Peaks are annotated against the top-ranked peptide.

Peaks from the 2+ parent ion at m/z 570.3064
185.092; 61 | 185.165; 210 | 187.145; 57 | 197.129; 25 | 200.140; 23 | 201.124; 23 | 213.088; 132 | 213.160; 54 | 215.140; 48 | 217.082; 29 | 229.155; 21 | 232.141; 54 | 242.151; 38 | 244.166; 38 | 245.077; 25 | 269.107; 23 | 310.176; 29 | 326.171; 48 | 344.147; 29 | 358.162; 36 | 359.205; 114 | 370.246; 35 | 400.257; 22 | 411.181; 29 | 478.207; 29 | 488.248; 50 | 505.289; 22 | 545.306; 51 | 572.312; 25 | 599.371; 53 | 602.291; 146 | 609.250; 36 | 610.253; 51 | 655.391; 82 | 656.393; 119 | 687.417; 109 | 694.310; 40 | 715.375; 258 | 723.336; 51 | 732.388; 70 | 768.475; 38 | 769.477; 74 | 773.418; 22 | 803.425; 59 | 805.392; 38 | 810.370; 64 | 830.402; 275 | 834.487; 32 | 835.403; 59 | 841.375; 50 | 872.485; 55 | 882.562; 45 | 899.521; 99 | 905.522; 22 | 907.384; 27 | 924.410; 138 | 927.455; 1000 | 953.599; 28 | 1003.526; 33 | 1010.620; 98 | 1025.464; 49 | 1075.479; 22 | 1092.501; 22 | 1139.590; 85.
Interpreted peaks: 185.092 (int PS) | 185.165 (a2) | 213.088 (int PD) | 213.160 (b2) | 326.171 (int LPD) | 359.205 (y3) | 488.248 (y4) | 602.291 (y5) | 715.375 (y6) | 830.402 (y7) | 927.455 (y8)
Proposed sequence: VLPDLNEPSR (very strong)
Explained intensity: 49%; Organism: Saccharomyces cerevisiae; Residues the ladder does not order: V1-L2, P8-R10

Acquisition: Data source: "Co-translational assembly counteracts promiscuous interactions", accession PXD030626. Organism of origin: Saccharomyces cerevisiae. Strep-Tactin affinity pull-down eluates reduced (TCEP), alkylated (IAA), S-trap tryptic digestion, OASIS desalting; nano-LC C18 (50 cm) 90 min gradient, data-dependent HCD on Orbitrap Fusion Lumos. Conditions of this sample: material: affinity pull-down eluate. The protease used was trypsin. The mass spectrometer was Orbitrap Fusion Lumos. The software merged each recognised isotope cluster into one peak at charge 1.